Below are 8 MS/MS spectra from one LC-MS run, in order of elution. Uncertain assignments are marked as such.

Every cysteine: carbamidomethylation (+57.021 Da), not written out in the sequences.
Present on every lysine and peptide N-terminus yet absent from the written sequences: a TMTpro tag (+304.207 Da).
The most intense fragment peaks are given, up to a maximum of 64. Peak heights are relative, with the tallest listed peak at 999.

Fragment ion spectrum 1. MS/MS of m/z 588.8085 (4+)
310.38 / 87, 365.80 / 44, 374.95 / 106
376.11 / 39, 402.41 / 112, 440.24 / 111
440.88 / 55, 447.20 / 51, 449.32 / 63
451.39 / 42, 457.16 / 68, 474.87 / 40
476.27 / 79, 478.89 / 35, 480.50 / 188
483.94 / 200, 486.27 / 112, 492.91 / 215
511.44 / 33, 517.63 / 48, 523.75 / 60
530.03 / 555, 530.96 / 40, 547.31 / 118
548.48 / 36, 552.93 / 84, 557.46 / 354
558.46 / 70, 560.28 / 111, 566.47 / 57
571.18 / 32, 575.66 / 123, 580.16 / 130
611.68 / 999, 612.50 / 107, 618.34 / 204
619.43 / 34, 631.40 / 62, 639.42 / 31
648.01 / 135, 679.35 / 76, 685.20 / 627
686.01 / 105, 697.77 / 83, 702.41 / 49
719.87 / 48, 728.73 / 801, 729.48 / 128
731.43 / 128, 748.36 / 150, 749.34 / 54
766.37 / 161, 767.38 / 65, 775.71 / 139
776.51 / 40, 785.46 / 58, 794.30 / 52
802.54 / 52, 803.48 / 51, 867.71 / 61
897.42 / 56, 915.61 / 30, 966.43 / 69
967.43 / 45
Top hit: DDGSSMSFYVRPSPAK
Match probability: 0.99
Elemental formula: C91[13C]14H164N22[15N]4O32S
Bond coverage: 10 of 15
Source protein: Telomeric repeat-binding factor 2-interacting protein 1 (TERF2IP, Q9NYB0)
Order not fixed by the main ion series: D1-S4, P12-S13, P14-A15
Peak assignments:
m/z 611.68: y8(2+)
m/z 728.73: y10(2+)
m/z 685.20: y9(2+)
m/z 530.03: y7(2+) or y11(3+)
m/z 557.46: b8-H2O(2+)
m/z 492.91: b7(2+)
m/z 766.37: b5
m/z 748.36: b5-H2O
m/z 775.71: b11(2+)
m/z 648.01: b9(2+)
m/z 486.27: y10(3+)
m/z 310.38: y3(2+)
m/z 697.77: b10(2+)
m/z 679.35: b4
m/z 966.43: b7-H2O
m/z 767.38: b5 M+1
m/z 897.42: b6
m/z 749.34: b5-H2O M+1
m/z 967.43: b7-H2O M+1
m/z 451.39: y1

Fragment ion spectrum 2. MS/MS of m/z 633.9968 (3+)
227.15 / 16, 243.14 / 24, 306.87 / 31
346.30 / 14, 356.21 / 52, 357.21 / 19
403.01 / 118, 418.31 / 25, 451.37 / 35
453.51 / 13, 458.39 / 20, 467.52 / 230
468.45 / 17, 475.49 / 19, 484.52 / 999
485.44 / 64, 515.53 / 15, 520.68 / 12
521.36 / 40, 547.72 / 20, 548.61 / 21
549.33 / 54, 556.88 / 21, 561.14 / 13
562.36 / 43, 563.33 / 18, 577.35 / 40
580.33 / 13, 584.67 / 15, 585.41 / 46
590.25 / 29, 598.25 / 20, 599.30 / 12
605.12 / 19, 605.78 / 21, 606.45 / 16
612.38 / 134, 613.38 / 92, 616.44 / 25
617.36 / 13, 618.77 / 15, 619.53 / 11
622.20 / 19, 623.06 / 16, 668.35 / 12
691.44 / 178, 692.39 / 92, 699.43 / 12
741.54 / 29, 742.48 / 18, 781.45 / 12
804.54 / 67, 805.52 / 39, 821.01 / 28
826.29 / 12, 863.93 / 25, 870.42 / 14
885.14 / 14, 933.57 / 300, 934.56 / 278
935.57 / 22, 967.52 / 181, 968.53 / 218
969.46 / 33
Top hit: SGLELEPEEPPGWR
Match probability: 0.99
Elemental formula: C79[13C]7H131N19[15N]2O27
Bond coverage: 7 of 13
Source protein: Rho guanine nucleotide exchange factor 1 (ARHGEF1, Q92888)
Order not fixed by the main ion series: S1-L3, P7-E8, G12-R14
Peak assignments:
m/z 484.52: y8(2+)
m/z 933.57: b6
m/z 467.52: b6(2+)
m/z 967.52: y8
m/z 691.44: b4
m/z 612.38: y5
m/z 403.01: b5(2+)
m/z 692.39: b4 M+1
m/z 804.54: b5
m/z 562.36: b3
m/z 805.52: b5 M+1
m/z 306.87: y5(2+)
m/z 741.54: y6
m/z 418.31: y3
m/z 563.33: b3 M+1
m/z 742.48: y6 M+1

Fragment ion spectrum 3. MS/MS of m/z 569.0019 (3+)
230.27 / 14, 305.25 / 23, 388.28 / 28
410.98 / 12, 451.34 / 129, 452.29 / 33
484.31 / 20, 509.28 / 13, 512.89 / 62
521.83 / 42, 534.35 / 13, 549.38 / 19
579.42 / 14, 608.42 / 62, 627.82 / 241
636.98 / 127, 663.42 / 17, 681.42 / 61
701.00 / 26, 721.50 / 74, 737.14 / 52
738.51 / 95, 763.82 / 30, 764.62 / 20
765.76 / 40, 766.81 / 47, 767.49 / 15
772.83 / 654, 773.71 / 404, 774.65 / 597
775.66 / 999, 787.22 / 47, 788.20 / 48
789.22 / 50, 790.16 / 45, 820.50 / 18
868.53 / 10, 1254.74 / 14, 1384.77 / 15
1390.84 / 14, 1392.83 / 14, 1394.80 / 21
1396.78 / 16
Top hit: FGVLFRDDK
Match probability: 0.90
Elemental formula: C67[13C]14H127N15[15N]4O20
Bond coverage: 5 of 8
Source protein: Costars family protein ABRACL (ABRACL, Q9P1F3)
Order not fixed by the main ion series: F1-V3
Peak assignments:
m/z 627.82: b8(2+) or y8(2+)
m/z 451.34: y1
m/z 721.50: b4
m/z 608.42: b3
m/z 512.89: b6(2+)
m/z 681.42: y3
m/z 1254.74: b8
m/z 868.53: b5

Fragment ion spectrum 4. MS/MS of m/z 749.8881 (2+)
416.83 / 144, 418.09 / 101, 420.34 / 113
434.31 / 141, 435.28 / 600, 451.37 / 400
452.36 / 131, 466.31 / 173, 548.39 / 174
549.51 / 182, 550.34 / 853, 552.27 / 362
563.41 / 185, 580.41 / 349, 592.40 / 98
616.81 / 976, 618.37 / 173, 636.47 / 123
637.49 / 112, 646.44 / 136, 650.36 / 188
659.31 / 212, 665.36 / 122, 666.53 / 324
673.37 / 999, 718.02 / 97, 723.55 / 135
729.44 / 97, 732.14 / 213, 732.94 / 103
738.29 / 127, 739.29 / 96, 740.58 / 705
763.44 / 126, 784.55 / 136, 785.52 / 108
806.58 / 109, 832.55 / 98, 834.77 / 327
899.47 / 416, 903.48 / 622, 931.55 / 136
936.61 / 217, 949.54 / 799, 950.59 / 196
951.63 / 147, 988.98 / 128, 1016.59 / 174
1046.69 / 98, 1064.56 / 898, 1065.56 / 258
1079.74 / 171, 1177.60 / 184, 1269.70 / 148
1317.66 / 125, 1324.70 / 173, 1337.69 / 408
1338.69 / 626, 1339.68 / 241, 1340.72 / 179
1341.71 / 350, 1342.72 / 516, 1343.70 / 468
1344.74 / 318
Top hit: EESLADDLFR
Match probability: 0.99
Elemental formula: C59[13C]7H104N14[15N]2O23
Bond coverage: 9 of 9
Source protein: Nibrin (NBN, O60934)
Order not fixed by the main ion series: none
Peak assignments:
m/z 1064.56: b7
m/z 550.34: y4
m/z 949.54: b6
m/z 435.28: y3
m/z 1065.56: y9
m/z 936.61: y8
m/z 950.59: b6 M+1
m/z 650.36: b3
m/z 563.41: b2
m/z 1177.60: b8
m/z 1324.70: b9
m/z 434.31: b1
m/z 931.55: b6-H2O
m/z 763.44: b4
m/z 665.36: y5

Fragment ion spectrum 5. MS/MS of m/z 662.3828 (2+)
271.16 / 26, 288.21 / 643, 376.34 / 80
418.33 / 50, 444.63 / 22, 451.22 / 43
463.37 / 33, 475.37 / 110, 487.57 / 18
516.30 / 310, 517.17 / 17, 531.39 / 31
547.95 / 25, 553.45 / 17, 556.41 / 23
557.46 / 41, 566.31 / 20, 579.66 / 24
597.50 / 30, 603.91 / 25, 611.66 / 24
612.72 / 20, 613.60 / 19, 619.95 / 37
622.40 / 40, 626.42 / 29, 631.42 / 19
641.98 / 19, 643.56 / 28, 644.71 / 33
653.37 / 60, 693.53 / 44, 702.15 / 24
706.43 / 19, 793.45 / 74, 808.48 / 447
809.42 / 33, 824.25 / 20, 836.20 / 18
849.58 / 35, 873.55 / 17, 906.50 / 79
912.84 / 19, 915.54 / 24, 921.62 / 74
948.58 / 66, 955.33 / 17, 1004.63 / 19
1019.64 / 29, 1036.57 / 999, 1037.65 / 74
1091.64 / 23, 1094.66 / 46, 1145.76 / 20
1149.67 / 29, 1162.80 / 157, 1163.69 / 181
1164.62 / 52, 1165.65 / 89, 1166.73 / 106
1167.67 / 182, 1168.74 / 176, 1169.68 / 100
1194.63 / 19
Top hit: AVFADLDLR
Match probability: 0.99
Elemental formula: C54[13C]7H99N13[15N]2O17
Bond coverage: 8 of 8
Source protein: Ribonuclease P protein subunit p30 (RPP30, P78346)
Order not fixed by the main ion series: none
Peak assignments:
m/z 1036.57: b7
m/z 288.21: y2
m/z 808.48: b5
m/z 516.30: y4
m/z 475.37: b2
m/z 376.34: b1
m/z 921.62: b6
m/z 1037.65: b7 M+1
m/z 948.58: y8
m/z 653.37: precursor-H2O(2+)
m/z 693.53: b4
m/z 622.40: b3
m/z 849.58: y7
m/z 809.42: b5 M+1
m/z 1149.67: b8
m/z 271.16: y2-NH3
m/z 517.17: y4 M+1

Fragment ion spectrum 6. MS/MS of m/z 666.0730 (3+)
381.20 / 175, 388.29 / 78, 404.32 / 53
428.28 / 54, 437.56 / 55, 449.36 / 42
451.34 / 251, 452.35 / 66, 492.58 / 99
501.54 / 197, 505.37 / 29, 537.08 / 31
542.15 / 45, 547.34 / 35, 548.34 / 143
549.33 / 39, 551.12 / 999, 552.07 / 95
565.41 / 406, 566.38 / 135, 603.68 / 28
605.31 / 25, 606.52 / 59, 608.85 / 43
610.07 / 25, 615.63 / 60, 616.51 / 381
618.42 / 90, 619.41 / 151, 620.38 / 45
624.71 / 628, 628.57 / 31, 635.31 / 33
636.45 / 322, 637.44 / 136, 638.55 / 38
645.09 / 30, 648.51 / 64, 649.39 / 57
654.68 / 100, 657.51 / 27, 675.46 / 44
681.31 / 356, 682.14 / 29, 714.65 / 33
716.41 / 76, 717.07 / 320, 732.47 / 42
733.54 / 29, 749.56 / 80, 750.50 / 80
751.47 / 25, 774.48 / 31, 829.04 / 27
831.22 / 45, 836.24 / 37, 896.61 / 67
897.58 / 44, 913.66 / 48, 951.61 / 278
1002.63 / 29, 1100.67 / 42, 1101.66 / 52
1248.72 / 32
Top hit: VTLGPTQVFLANK
Match probability: 0.99
Elemental formula: C80[13C]14H156N18[15N]4O24
Bond coverage: 10 of 12
Source protein: MAX gene-associated protein (MGA, Q8IWI9)
Order not fixed by the main ion series: P5-Q7
Peak assignments:
m/z 551.12: b8(2+)
m/z 624.71: b9(2+)
m/z 565.41: y2
m/z 681.31: b10(2+)
m/z 636.45: y3
m/z 451.34: y1
m/z 501.54: b7(2+)
m/z 619.41: y3-NH3
m/z 548.34: y2-NH3
m/z 637.44: y3 M+1
m/z 566.38: y2 M+1
m/z 492.58: b7-H2O(2+)
m/z 618.42: b3
m/z 749.56: y4
m/z 896.61: y5
m/z 452.35: y1 M+1
m/z 404.32: b1
m/z 620.38: y3-NH3 M+1
m/z 897.58: y5 M+1
m/z 675.46: b4
m/z 1100.67: b8
m/z 732.47: y4-NH3
m/z 549.33: y2-NH3 M+1
m/z 505.37: b2
m/z 657.51: b4-H2O

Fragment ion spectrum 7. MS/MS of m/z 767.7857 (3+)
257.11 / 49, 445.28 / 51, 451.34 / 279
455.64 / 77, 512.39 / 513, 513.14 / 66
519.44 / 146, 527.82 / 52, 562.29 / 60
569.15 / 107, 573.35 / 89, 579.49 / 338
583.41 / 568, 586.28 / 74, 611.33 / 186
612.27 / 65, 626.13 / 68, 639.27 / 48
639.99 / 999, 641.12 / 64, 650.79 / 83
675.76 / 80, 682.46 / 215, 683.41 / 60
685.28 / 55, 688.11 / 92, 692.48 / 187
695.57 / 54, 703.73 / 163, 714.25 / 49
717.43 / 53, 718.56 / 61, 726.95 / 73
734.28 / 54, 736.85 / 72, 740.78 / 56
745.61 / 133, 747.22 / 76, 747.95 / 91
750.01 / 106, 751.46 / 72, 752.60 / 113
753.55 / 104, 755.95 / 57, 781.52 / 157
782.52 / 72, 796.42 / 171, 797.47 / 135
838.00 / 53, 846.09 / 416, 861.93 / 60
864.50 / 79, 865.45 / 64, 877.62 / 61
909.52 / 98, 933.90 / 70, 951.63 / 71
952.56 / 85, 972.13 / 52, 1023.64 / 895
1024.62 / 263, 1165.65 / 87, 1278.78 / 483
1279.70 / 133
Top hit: YTIVQQQIPSFLQK
Match probability: 0.99
Elemental formula: C95[13C]14H175N21[15N]4O28
Bond coverage: 9 of 13
Source protein: Gamma-tubulin complex component 2 (TUBGCP2, Q9BSJ2)
Order not fixed by the main ion series: Y1-I3, P9-F11
Peak assignments:
m/z 639.99: b8(2+)
m/z 1023.64: y6
m/z 583.41: b7(2+)
m/z 512.39: y6(2+)
m/z 1278.78: b8
m/z 579.49: y2
m/z 451.34: y1
m/z 1024.62: y6 M+1
m/z 682.46: b3
m/z 692.48: y3
m/z 796.42: b11-H2O(2+)
m/z 781.52: b4
m/z 519.44: b6(2+)
m/z 1279.70: b8 M+1
m/z 569.15: y7(2+)
m/z 909.52: b5
m/z 688.11: y9-H2O(2+)
m/z 1165.65: b7
m/z 782.52: b4 M+1
m/z 562.29: y2-NH3
m/z 861.93: b12(2+)
m/z 683.41: b3 M+1

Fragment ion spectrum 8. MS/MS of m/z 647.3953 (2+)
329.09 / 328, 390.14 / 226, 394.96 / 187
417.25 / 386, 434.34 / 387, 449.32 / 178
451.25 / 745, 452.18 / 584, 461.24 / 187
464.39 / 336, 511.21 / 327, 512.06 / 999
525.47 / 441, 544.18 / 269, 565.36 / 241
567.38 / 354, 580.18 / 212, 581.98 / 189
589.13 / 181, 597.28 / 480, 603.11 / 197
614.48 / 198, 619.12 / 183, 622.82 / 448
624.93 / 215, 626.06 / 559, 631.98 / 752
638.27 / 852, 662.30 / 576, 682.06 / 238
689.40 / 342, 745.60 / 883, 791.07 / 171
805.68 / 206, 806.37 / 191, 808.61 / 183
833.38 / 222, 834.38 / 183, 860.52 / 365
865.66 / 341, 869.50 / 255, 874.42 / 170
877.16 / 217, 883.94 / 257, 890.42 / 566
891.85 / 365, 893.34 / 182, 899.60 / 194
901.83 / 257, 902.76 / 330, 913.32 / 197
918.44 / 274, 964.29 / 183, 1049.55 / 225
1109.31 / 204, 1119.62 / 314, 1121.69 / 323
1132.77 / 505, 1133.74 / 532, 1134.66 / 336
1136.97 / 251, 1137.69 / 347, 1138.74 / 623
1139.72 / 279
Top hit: FLLNVLDR
Match probability: 0.55
Close rivals: another sequence or form (0.45)
Peak assignments:
m/z 638.27: precursor-H2O(2+)
m/z 1119.62: b7
m/z 565.36: b2

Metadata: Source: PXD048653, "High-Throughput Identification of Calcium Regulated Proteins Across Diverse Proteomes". The sample was taken from Homo sapiens. The sample: strain: HEK293T; material: cell lysate, soluble fraction after heating; treatment: thermal gradient 42-62 °C (PISA); fraction: 3. Enzyme used for proteolysis: trypsin. Instrument used: Orbitrap Eclipse. Fragmentation used: CID. Fragments were measured at unit resolution, so match them within 0.5 m/z.